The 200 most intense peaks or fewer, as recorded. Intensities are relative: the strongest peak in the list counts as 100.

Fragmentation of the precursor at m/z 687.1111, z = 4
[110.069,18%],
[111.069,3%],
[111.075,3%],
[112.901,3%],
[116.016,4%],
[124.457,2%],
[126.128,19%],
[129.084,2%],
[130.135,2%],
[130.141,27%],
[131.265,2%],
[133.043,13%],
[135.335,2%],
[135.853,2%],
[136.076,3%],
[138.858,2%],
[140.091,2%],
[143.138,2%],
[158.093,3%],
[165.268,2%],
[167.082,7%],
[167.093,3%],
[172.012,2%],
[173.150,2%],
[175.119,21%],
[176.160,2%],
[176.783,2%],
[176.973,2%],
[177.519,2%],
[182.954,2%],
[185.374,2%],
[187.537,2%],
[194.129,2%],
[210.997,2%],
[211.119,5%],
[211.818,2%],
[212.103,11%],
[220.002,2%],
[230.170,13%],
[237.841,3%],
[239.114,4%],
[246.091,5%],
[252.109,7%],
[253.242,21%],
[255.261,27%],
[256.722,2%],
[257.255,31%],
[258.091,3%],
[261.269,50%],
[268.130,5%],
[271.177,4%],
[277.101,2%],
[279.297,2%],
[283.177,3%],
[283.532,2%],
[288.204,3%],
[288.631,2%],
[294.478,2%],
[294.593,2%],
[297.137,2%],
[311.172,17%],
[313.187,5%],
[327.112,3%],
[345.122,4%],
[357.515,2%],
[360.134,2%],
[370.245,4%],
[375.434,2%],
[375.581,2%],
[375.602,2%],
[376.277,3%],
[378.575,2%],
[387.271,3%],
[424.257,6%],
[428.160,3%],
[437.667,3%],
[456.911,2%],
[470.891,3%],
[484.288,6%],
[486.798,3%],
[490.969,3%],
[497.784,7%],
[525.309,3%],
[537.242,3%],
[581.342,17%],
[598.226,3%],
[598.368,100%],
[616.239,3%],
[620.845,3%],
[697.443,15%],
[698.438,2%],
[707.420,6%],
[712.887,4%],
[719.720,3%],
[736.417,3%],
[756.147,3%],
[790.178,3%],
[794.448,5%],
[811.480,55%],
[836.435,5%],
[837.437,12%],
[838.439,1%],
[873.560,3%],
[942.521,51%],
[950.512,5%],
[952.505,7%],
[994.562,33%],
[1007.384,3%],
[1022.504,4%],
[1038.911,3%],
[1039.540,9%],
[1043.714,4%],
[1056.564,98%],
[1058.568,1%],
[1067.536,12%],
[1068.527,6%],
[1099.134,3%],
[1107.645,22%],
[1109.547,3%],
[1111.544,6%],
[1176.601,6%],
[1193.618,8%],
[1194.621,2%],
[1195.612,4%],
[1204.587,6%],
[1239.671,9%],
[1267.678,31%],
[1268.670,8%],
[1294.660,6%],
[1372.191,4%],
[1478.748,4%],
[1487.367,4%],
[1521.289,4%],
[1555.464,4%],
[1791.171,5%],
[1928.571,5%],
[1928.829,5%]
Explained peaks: 175.119: y1, 288.204: y2, 387.271: y3, 598.368: y5, 697.443: y6, 811.480: y7, 942.521: y8, 1056.564: y9, 1193.618: y10, 1294.660: y11, 1478.748: y13, 994.562: b4, 497.784: b4 2+, 1107.645: b5, 1267.678: b6, 158.093: y1-NH3, 271.177: y2-NH3, 370.245: y3-NH3, 484.288: y4-NH3, 581.342: y5-NH3, 794.448: y7-NH3, 1039.540: y9-NH3, 1176.601: y10-NH3, 836.435: b10-H2O 2+, 211.119: int TH-CO, 212.103: int PN, 239.114: int TH, 246.091: int NM, 252.109: int HN, 258.091: int C[+57.0215]P, 311.172: int NVP, 327.112: int C[+57.0215]PS-H2O, 345.122: int C[+57.0215]PS, 360.134: int NMN, 424.257: int PNVI, 537.242: int PSTHN, 110.069: imm(H), 133.043: imm(C(cam)), 136.076: imm(Y), 230.170: cleaved tag, 126.128: tag reporter, 130.135: tag reporter, 130.141: tag reporter, 1194.621: y10 13C
Assignment: [+229.1629]-K[+229.1629]YEDIC[+57.0215]PSTHNMNVPNVIR
Est. probability: 99%
Mods: a TMT 6/10/11-plex tag on the N-terminus, a TMT 6/10/11-plex tag on K1 and carbamidomethylation on C6
Chemical formula: C113[13C]8H195N31[15N]2O35S2
Calculated mass: 2744.4144 Da
Precursor error: +0.3 ppm
Matched intensity: 62%
Cleavages seen: 13 of 18
Organism: Mytilus galloprovincialis
Measured neutral mass: 2744.415 Da
Residues whose order the peaks leave open: K1-D4, P7-S8, P15-N16

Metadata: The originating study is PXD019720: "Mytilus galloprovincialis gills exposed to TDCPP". Sample species: Mytilus galloprovincialis. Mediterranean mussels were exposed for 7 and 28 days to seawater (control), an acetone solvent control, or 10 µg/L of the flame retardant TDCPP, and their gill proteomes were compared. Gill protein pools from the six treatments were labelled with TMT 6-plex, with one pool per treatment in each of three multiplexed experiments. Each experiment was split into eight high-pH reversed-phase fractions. Sample details: run type: fraction series; material: gills; mixed conditions: control, solvent control (acetone) and TDCPP 10 µg/L at 7 and 28 days; extract: high pH reversed-phase peptide fraction; fraction: fraction 5. Protein cleavage by trypsin. Acquired on LTQ Orbitrap Elite.